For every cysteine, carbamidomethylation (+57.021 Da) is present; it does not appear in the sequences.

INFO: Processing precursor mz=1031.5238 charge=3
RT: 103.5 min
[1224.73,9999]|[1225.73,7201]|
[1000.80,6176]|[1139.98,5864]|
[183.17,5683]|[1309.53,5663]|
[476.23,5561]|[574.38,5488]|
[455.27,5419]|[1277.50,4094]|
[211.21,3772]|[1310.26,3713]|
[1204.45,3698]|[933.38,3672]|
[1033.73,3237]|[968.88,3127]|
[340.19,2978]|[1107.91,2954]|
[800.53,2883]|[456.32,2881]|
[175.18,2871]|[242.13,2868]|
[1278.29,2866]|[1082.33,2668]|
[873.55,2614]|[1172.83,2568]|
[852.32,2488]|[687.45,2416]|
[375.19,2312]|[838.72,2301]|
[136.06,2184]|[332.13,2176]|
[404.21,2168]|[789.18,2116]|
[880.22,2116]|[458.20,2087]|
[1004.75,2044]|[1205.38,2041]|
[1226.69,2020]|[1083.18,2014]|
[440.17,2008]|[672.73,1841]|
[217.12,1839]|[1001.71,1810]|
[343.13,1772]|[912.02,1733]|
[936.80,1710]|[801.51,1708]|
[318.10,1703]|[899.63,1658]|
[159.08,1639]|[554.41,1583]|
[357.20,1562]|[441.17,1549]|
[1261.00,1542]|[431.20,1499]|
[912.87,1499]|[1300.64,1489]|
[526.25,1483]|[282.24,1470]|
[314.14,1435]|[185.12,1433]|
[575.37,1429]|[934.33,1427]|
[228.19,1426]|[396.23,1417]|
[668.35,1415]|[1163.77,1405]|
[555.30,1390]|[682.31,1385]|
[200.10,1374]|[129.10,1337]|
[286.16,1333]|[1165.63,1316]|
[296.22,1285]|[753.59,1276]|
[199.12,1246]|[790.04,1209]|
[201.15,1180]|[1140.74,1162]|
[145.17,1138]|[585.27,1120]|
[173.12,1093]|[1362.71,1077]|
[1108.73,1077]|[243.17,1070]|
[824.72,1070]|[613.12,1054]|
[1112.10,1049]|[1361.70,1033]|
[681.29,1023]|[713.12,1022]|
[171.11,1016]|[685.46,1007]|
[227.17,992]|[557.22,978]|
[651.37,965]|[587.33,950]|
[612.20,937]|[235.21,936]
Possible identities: {"GSDDTPLEDVGALM[+15.9949]VASGHPEVVLIGIGATR": "99%"}
Modifications: oxidation on M14 | Chemical formula: C132H218N36O47S | Calculated mass: 3091.5496 Da | Intensity explained: 39% | Cleavages seen: 20 of 30 | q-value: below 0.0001 | Species: Mycolicibacterium smegmatis | Order not fixed by the main ion series: G1-S2, V10-A12, S17-G18, P20-V22, G26-I27, G28-T30
Interpreted peaks: b2 (145.17); y1 (175.18); b3-H2O (242.13); b4-H2O (357.20); b4 (375.19); y4 (404.21); b5-H2O (458.20); b5 (476.23); y6 (574.38); y6 isotope (575.37); b7-H2O (668.35); y7 (687.45); y15^2+ (753.59); y16^2+ (789.18); y8 (800.53); y8 isotope (801.51); y17^2+ (838.72); y9 (899.63); y18^2+ (912.02); y19^2+ (968.88); y22^2+ (1082.33); y23^2+ (1139.98); y24^2+ (1204.45); y12 (1224.73); y12 isotope (1225.73); y25^2+ (1261.00); y26^2+ (1309.53); y13 (1361.70); y13 isotope (1362.71)

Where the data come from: organism=Mycolicibacterium smegmatis. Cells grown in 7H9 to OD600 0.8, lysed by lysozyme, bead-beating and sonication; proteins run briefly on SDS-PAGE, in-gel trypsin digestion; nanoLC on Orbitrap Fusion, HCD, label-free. Conditions of this sample: material: whole cells; medium: Middlebrook 7H9; time: mid-exponential phase (OD600 0.8); genotype: wild type. The protease here was trypsin. The instrument in this experiment was Orbitrap Fusion. Fragment masses are of low resolution, good to about 0.5 m/z.